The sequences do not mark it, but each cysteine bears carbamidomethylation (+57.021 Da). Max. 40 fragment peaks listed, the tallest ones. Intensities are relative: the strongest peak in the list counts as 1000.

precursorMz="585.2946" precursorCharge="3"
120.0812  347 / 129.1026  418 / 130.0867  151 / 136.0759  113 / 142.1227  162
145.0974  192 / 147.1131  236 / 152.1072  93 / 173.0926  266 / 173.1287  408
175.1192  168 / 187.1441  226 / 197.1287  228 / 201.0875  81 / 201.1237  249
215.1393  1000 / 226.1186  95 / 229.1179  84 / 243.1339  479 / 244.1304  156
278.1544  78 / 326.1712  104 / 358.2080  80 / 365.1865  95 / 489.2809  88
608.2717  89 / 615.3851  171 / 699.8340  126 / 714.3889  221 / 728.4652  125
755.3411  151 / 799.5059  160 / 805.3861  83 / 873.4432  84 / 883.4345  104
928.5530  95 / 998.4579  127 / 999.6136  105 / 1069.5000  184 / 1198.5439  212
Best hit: LEITVEADKFNESMK
Certainty: firm
Modified residues: none
Chemical formula: C76H124N18O27S
Theoretical neutral mass: 1752.8604 Da
Cleavages seen: 11 of 14
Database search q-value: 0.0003
Peak identities: immonium F = 120.0812, y1-18 = 129.1026, y1-17 = 130.0867, y1 = 147.1131, internal EA-28 = 173.0926, internal TV-28 = 173.1287, internal EA = 201.0875, internal TV = 201.1237, a2 = 215.1393, internal VE = 229.1179, b2 = 243.1339, internal DK = 244.1304, y2 = 278.1544, y3 = 365.1865, y5 = 608.2717, y12(2+) = 699.8340, y6 = 755.3411, y7 = 883.4345, y8 = 998.4579, y9 = 1069.5000, y10 = 1198.5439

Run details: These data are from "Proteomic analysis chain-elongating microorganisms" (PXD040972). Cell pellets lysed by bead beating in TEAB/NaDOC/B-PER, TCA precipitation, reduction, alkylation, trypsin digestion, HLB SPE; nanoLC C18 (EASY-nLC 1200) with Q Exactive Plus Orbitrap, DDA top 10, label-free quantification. Sample details: organism: Clostridium kluyveri-dominated enrichment culture; material: cell pellet; medium: mineral medium. Digestion was done with trypsin. Spectra were acquired by HCD fragmentation.